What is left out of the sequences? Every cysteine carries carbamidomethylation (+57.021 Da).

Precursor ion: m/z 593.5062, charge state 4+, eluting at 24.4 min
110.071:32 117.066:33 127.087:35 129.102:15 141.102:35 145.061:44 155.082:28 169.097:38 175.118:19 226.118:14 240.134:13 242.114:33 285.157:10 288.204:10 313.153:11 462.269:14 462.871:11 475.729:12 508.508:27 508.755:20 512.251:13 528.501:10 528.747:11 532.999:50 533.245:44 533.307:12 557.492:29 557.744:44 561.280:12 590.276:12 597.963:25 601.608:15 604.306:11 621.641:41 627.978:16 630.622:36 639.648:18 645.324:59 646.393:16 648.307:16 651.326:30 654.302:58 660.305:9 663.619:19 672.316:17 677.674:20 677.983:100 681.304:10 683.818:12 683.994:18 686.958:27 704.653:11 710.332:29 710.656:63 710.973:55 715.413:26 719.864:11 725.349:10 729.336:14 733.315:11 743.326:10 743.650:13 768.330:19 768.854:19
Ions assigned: y1 +R = 175.118; y2 +L = 288.204; y4 +SS = 462.269; y5 +A = 533.307; y6 +L = 646.393; y8(2+) +HS[+79.9663] = 475.729; y17(3+) = 686.958; b2 +SG = 145.061; b3 +P = 242.114; b4 +A = 313.153; y7-H3PO4 = 715.413; y12-H3PO4(2+) = 725.349; y13-H3PO4(2+) = 768.854; a2 = 117.066; a4 = 285.157; int. GPA = 226.118; int. PAA = 240.134; imm(H) = 110.071
Candidate peptides:
#1 SGPAASEHSHRS[+79.9663]HHS[+79.9663]LASSLR, 60%
#2 SGPAASEHS[+79.9663]HRSHHS[+79.9663]LASSLR, 25%
#3 SGPAAS[+79.9663]EHSHRSHHS[+79.9663]LASSLR, 15%
Localization is not certain.
Protein: Segment polarity protein dishevelled homolog DVL-3 (DVL3, Q92997)
Organism: Homo sapiens
Observed mass: 2369.996 Da

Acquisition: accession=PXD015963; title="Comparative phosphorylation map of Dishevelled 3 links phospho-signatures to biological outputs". Source species: Homo sapiens. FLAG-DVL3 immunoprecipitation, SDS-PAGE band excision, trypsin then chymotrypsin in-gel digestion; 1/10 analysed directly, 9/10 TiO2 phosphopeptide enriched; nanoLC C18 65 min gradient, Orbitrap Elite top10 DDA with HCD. Recorded for this sample: strain: HEK293T; material: cells, anti-FLAG immunoprecipitate (DVL3 gel band); genotype: FLAG-DVL3 overexpression; treatment: NEK2 co-expression; extract: TiO2 phosphopeptide enrichment. Digest: trypsin. Fragmentation: HCD; instrument: LTQ Orbitrap Elite.